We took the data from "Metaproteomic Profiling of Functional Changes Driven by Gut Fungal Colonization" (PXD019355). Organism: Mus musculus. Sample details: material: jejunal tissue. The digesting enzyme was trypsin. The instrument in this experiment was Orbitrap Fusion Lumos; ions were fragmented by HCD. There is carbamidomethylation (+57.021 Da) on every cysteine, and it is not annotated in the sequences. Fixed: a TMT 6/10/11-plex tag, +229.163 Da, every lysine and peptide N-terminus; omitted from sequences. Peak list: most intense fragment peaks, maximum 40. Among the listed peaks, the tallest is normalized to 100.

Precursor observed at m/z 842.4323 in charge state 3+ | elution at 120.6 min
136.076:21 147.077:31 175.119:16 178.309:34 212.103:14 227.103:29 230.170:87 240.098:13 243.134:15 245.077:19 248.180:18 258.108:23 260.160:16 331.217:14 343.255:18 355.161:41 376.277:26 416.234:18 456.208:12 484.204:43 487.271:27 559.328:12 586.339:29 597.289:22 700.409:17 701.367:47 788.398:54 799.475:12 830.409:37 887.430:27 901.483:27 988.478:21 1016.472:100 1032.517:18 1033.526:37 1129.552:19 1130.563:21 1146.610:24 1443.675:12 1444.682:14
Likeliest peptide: GEAVDEGEIAENLPEQEILIQ
Reliability: 0.99
Molecular formula: C106[13C]4H178N25[15N]O41 | Monoisotopic mass: 2524.2747 Da | Precursor mass error: +0.1 ppm | Matched intensity: 58% | Bonds covered: 11 of 20 | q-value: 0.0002 | Source protein: Cytoplasmic dynein 1 heavy chain 1 (Dync1h1, Q9JHU4) | Protein positions: 2117-2137 | Protein's organism: Mus musculus | Observed mass: 2524.275 Da
Fragment annotation: 147.077: y1, 230.170: cleaved tag, 243.134: y2-NH3, 260.160: y2, 355.161: internal PEQ, 416.234: b2, 484.204: internal PEQE, 487.271: b3, 586.339: b4, 597.289: internal PEQEI, 701.367: b5, 830.409: b6, 887.430: b7, 988.478: a8, 1016.472: b8, 1129.552: b9, 1130.563: b9 iso1, 1443.675: b12, 1444.682: b12 iso1